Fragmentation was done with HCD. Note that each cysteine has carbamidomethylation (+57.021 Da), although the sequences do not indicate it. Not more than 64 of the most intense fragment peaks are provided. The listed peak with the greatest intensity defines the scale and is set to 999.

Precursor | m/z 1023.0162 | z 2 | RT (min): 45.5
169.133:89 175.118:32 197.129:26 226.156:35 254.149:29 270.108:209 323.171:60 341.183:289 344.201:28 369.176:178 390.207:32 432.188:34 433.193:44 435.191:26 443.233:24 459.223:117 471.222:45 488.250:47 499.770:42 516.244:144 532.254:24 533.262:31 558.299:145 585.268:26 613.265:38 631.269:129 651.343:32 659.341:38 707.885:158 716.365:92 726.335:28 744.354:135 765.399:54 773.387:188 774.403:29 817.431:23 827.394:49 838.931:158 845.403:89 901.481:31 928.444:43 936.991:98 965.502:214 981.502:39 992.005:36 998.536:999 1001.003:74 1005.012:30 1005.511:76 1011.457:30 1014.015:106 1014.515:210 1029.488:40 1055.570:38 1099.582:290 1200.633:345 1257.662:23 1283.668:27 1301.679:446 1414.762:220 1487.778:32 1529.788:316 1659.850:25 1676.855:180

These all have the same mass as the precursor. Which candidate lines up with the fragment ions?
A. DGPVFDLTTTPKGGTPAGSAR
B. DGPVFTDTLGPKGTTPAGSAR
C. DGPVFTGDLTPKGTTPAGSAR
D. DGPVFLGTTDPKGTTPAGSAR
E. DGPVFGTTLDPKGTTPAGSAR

A
b and y ions matched in the spectrum: 27 for A, 15 for B, 14 for C, 14 for D and 14 for E.

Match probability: 0.99
Identified fragments: 169.133 internal PV-CO | 175.118 y(1) | 197.129 internal PV | 226.156 internal PK | 254.149 internal GPV | 270.108 b(3) | 341.183 a(4) | 369.176 b(4) | 390.207 y(4) | 443.233 y(5)-H2O | 459.223 internal PVFD | 488.250 a(5) | 499.770 y(11)²⁺ | 516.244 b(5) | 558.299 y(6) | 613.265 b(6)-H2O | 631.269 b(6) | 651.343 y(14)²⁺ | 659.341 y(7) | 707.885 y(15)²⁺ | 716.365 y(8) | 744.354 b(7) | 765.399 y(16)²⁺ | 773.387 y(9) | 827.394 b(8)-H2O | 838.931 y(17)²⁺ | 845.403 b(8) | 901.481 y(10) | 928.444 b(9)-H2O | 936.991 y(19)²⁺ | 965.502 y(20)²⁺ | 981.502 y(11)-NH3 | 998.536 y(11) | 1014.015 p-H2O²⁺ | 1014.515 p-H2O²⁺ M+1 | 1029.488 b(10)-H2O | 1099.582 y(12) | 1200.633 y(13) | 1283.668 y(14)-H2O | 1301.679 y(14) | 1414.762 y(15) | 1529.788 y(16) | 1676.855 y(17)